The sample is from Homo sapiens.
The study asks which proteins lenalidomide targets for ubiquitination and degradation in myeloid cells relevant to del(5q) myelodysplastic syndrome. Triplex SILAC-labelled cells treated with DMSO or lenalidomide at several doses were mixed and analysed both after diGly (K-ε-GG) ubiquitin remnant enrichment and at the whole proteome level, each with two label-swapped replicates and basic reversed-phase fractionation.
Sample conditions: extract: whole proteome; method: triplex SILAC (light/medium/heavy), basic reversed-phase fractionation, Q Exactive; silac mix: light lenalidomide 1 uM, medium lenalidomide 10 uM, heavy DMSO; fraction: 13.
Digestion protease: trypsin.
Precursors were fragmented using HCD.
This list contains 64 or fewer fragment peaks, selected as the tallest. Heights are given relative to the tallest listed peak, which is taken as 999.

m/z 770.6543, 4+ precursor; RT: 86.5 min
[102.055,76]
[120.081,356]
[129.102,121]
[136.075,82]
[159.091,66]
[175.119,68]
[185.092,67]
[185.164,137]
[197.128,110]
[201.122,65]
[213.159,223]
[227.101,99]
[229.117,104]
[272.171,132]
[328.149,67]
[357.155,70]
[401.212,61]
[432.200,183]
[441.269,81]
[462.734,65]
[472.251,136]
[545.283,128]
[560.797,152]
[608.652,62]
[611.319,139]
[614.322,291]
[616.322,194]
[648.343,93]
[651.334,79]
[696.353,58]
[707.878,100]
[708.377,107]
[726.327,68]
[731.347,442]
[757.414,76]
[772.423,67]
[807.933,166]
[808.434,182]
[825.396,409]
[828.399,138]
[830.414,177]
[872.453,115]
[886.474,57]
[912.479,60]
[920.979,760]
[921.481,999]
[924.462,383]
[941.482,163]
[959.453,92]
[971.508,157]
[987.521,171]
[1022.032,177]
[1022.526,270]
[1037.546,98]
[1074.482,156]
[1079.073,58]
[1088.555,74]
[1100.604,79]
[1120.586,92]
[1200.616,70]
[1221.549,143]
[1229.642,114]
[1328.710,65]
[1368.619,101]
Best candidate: VPAEGLEEVLTTPETVLTGHTEKIC(+57.02)SLR
Posterior probability: 0.98
Alternative assignments: -
Chemical formula: C133H223N35O46S
Share of listed intensity explained: 52%
Measured neutral mass: 3078.588 Da
Annotation: 102.055 (E immonium); 175.119 (y(1)); 197.128 (b(2)); 328.149 (internal TPE); 472.251 (y(12) 3+); 614.322 (y(16) 3+); 648.343 (y(5)); 651.334 (y(11) 2+); 696.353 (b(7)); 707.878 (y(12) 2+); 708.377 (y(12) 2+ 13C); 757.414 (y(13) 2+); 807.933 (y(14) 2+); 808.434 (y(14) 2+ 13C); 825.396 (b(8)); 872.453 (y(15) 2+); 912.479 (y(16)-NH3 2+); 920.979 (y(16) 2+); 921.481 (y(16) 2+ 13C); 924.462 (b(9)); 971.508 (y(17) 2+); 1022.032 (y(18) 2+); 1022.526 (y(18) 2+ 13C); 1037.546 (b(10)); 1120.586 (b(11)-H2O); 1200.616 (y(10))